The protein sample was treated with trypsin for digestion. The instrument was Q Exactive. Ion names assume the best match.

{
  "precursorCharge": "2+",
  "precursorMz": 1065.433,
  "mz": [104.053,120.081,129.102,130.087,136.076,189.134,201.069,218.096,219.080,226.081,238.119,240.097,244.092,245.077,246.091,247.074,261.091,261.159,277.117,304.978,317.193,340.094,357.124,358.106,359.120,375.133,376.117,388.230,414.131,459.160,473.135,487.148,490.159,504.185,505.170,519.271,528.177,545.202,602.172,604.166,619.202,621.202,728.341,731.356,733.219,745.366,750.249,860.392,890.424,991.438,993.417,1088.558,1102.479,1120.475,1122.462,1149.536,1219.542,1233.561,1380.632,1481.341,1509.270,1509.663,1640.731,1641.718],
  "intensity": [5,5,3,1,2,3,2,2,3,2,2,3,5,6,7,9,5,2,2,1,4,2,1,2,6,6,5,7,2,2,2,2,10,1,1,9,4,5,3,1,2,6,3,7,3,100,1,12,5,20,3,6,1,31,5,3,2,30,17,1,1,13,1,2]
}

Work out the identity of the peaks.
745.366 [y6]; 1120.475 [y9]; 1233.561 [y10]; 991.438 [y8]; 1380.632 [y11]; 1509.663 [y12]; 860.392 [y7]; 490.159 [b4]; 247.074 [b2]; 519.271 [y4]; 388.230 [y3]; 246.091 [internal NM]; 359.120 [internal DEN]; 375.133 [internal ENM]; 245.077 [internal DE]; 621.202 [b5]; 104.053 [imm(M)]; 120.081 [imm(F)]; 261.091 [internal ME]; 376.117 [b3]; 244.092 [internal EN]; 317.193 [y2]; 733.219 [b6-NH3]; 728.341 [y6-NH3]; 219.080 [a2]; 189.134 [y1]; 226.081 [internal EN-H2O]; 358.106 [b3-H2O]; 473.135 [b4-NH3]; 277.117 [internal EF]; 218.096 [internal NM-CO]; 261.159 [internal FL]; 357.124 [internal ENM-H2O]; 750.249 [b6]

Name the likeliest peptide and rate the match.
MDENMEFLEMDPEMAQR[+14.0157] - fairly high

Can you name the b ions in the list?
b2, b3, b4, b5 and b6.

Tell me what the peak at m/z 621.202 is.
Peak m/z 621.202 -> b5: the first 5 residues (MDENM), charge 1+.

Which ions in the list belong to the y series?
y1, y2, y3, y4, y6, y7, y8, y9, y10, y11 and y12.

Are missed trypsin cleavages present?
No site was missed.